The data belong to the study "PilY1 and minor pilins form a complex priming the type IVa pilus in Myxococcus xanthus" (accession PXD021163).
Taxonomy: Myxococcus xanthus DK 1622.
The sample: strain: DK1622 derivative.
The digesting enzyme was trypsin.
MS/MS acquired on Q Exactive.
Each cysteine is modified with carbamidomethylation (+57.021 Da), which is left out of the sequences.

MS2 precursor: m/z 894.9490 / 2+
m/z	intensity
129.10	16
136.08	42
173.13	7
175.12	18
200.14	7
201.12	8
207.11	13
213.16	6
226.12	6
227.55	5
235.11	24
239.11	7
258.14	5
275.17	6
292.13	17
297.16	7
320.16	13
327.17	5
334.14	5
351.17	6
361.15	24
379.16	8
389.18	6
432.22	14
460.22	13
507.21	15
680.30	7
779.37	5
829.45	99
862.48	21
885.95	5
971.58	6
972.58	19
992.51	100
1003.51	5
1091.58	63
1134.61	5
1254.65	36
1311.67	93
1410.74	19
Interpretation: YAGSVGYVYPSLQGATR (prob. 99%)
Explained intensity: 78%; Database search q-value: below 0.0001; Organism: Myxococcus xanthus; Measured neutral mass: 1787.883 Da; Residues the ladder does not order: Y1-A2, P10-T16
Interpreted peaks: y9 at 992.51, y8 at 829.45, y12 at 1311.67, y10 at 1091.58, Imm-Y at 136.08, y11 at 1254.65, b2 at 235.11, b4-H2O at 361.15, y13 at 1410.74, y1 at 175.12, b3 at 292.13, b5-H2O at 460.22, a2 at 207.11, internal VGY at 320.16, internal SL at 201.12, b4 at 379.16, b7-H2O at 680.30, internal SL-CO at 173.13, a4 at 351.17, b8-H2O at 779.37